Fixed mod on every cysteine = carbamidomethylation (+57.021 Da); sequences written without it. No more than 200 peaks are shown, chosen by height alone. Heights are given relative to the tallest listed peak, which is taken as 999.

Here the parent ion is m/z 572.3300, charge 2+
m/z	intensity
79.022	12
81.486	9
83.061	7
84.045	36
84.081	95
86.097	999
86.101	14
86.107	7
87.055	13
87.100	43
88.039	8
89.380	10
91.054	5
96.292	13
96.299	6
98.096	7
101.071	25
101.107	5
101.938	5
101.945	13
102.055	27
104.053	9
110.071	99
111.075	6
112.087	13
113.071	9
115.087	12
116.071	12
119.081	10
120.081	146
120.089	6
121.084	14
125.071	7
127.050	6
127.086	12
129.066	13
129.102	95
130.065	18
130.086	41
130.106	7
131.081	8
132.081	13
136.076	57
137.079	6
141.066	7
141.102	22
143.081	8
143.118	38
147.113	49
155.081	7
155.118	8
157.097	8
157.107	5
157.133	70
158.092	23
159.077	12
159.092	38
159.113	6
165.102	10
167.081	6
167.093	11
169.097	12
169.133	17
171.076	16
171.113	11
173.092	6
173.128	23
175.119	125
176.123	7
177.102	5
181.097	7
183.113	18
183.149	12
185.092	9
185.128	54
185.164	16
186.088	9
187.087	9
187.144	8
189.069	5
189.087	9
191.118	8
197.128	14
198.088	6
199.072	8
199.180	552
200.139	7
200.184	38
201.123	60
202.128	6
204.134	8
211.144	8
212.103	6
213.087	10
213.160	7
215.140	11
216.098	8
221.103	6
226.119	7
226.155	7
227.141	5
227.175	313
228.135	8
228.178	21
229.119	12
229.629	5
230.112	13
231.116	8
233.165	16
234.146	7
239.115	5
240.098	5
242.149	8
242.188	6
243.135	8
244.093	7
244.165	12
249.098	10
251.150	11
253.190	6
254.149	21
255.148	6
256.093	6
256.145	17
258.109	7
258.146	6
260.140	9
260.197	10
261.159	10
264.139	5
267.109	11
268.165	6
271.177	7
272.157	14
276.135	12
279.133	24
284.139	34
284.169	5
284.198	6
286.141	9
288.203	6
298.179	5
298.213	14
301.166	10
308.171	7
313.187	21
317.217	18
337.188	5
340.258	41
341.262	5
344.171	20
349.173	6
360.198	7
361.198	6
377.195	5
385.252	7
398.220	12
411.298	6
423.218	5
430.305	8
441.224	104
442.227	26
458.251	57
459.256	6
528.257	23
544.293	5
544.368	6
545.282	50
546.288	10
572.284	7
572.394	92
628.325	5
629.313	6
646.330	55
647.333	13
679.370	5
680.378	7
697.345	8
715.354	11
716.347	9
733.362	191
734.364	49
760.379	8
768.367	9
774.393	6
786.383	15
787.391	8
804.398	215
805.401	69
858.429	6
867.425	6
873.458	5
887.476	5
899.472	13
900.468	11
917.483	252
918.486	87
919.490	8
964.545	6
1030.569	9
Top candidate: LILASTSPWR
Posterior probability: 99%
Modified residues: none; Elemental formula: C53H86N14O14; Theoretical neutral mass: 1142.6448 Da; Precursor error: +0.6 ppm; Intensity explained: 64%
What each peak is: [(86.097, "imm(L/I)"), (112.087, "imm(R-NH3)"), (131.081, "internal AS-CO"), (141.066, "internal AS-H2O"), (157.097, "internal SP-CO"), (157.107, "y1-H2O"), (157.133, "internal LA-CO"), (158.092, "y1-NH3"), (159.077, "internal AS"), (159.092, "imm(W)"), (167.081, "internal SP-H2O"), (171.076, "internal ST-H2O"), (175.119, "y1"), (176.123, "y1 isotope"), (185.092, "internal SP"), (185.128, "internal LA"), (189.087, "internal ST"), (199.180, "a2"), (200.184, "a2 isotope"), (227.175, "b2"), (228.178, "b2 isotope"), (256.145, "internal PW-CO"), (284.139, "internal PW"), (286.141, "internal TSP"), (298.213, "internal ILA"), (340.258, "b3"), (341.262, "b3 isotope"), (344.171, "y2-NH3"), (411.298, "b4"), (441.224, "y3-NH3"), (442.227, "y3-NH3 isotope"), (458.251, "y3"), (459.256, "y3 isotope"), (528.257, "y4-NH3"), (545.282, "y4"), (546.288, "y4 isotope"), (628.325, "y5-H2O"), (646.330, "y5"), (647.333, "y5 isotope"), (715.354, "y6-H2O"), (733.362, "y6"), (734.364, "y6 isotope"), (786.383, "y7-H2O"), (787.391, "y7-H2O isotope"), (804.398, "y7"), (805.401, "y7 isotope"), (899.472, "y8-H2O"), (900.468, "y8-H2O isotope"), (917.483, "y8"), (918.486, "y8 isotope"), (919.490, "y8 2nd isotope"), (1030.569, "y9")]

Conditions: This one is from Escherichia coli. Protease: trypsin. Fragmentation: HCD; instrument: Q Exactive.